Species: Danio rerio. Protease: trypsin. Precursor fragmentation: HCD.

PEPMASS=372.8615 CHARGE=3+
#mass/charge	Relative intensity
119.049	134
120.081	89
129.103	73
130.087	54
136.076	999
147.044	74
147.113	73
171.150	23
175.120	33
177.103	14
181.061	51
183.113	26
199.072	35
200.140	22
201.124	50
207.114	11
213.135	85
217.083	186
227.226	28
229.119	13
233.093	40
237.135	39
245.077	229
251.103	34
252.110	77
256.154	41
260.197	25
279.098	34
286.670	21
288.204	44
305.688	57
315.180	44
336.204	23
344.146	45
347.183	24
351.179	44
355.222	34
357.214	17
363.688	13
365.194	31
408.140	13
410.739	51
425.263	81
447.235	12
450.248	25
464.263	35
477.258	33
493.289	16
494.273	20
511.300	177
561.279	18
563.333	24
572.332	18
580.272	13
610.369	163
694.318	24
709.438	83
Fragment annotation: [(147.11, "y1"), (260.20, "y2"), (511.30, "y4"), (256.15, "y4(2+)"), (610.37, "y5"), (305.69, "y5(2+)"), (709.44, "y6"), (355.22, "y6(2+)"), (477.26, "y8(2+)"), (279.10, "b2"), (408.14, "b3"), (129.10, "y1-H2O"), (130.09, "y1-NH3"), (357.21, "y3-NH3"), (493.29, "y4-H2O"), (494.27, "y4-NH3"), (410.74, "y7-H2O(2+)"), (251.10, "a2"), (201.12, "internal-EV-CO"), (217.08, "internal-DE-CO"), (229.12, "internal-EV"), (237.14, "internal-VH"), (245.08, "internal-DE"), (252.11, "internal-HN"), (336.20, "internal-VVH"), (344.15, "internal-DEV"), (351.18, "internal-VHN"), (365.19, "internal-HNL"), (450.25, "internal-VVHN"), (464.26, "internal-VHNL"), (136.08, "imm. Y")]
Sequence: YDEVVHNLK (confident, 99%)
Chemical formula: C50H77N13O16; Precursor error: +1.4 ppm; Matched intensity: 74%; Backbone bonds with an ion: 7 of 8; Protein: Caprin-2 (caprin2, Q5RJ80); Protein positions: 108-116; Taxon: Danio rerio; Neutral mass: 1115.563 Da